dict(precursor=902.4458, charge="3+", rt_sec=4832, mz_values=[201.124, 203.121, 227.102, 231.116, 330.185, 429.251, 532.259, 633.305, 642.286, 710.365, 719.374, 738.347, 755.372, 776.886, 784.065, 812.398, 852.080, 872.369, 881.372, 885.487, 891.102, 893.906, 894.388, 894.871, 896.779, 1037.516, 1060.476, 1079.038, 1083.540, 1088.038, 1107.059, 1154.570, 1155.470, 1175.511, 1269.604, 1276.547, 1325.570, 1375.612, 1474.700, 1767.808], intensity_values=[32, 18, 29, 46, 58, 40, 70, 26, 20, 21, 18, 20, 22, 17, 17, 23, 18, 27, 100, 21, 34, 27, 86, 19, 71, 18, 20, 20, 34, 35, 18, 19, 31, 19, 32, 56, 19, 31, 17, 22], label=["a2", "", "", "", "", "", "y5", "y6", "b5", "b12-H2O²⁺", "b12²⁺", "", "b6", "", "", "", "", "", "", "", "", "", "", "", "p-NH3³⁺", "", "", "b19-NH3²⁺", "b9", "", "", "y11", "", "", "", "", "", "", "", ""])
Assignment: EVEHFLKAEPEKNGEVVHTPETSV
P(correct): 90%
Mods: none
Share of listed intensity explained: 28%
Bond coverage: 7 of 23

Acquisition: The study's record names Homo sapiens and Mus musculus. The peptides come from proteins digested with trypsin. These spectra were measured on Q Exactive.